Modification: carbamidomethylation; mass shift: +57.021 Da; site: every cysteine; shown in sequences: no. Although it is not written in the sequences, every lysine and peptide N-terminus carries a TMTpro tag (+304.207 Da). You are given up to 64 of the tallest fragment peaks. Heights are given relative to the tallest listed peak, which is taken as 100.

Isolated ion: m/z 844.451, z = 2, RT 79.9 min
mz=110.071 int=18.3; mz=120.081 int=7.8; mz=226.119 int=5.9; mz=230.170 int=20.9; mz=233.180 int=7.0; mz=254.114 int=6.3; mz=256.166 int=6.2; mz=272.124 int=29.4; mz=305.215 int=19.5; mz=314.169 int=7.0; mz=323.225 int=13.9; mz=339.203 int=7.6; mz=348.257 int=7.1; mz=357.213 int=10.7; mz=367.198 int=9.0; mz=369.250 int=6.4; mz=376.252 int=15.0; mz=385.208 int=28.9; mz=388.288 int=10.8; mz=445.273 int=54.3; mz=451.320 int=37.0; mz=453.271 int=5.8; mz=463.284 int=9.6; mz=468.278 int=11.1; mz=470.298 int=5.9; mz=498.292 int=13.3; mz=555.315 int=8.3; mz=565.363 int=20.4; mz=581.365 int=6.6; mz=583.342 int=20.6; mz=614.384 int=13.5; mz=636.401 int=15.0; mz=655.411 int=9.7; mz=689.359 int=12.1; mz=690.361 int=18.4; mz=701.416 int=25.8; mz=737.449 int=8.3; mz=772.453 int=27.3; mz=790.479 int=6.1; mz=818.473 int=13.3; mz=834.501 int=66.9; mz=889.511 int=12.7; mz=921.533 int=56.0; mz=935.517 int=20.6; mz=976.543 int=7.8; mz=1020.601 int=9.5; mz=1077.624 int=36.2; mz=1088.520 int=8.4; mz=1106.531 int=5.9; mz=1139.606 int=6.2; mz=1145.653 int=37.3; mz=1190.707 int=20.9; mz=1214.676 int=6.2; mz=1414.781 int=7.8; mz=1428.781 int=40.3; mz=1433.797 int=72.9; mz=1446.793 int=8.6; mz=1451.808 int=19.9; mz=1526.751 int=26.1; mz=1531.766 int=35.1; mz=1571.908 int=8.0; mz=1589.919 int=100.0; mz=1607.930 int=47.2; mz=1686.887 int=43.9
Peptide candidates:
#1 AS[+79.9663]PLYASYK, almost certain, 99%
Modifications: phosphorylation on S2 | Chemical formula: C63[13C]14H121N12[15N]4O23P | Calculated monoisotopic mass: 1686.8879 Da | Intensity explained: 24% | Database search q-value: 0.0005 | Species: Rattus norvegicus | Measured neutral mass: 1686.887 Da | Residues whose order the peaks leave open: P3-L4
Peaks accounted for:
305.22,cleaved tag
348.26,a1
376.25,b1
445.27,b2-H3PO4
451.32,y1
614.38,y2
655.41,b4-H3PO4
701.42,y3
772.45,y4
818.47,b5-H3PO4
889.51,b6-H3PO4
935.52,y5
976.54,b7-H3PO4
1139.61,b8-H3PO4
1145.65,y7
1214.68,y8-H3PO4

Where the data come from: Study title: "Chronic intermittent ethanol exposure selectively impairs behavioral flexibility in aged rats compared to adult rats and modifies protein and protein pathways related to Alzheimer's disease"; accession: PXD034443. organism=Rattus norvegicus. Experimental condition: material: hippocampus; time: young adult (8 weeks old at start); tmt mix: ethanol gavage and water gavage rats; fraction: 1. Peptides were generated by digestion with trypsin. Acquired on Q Exactive HF.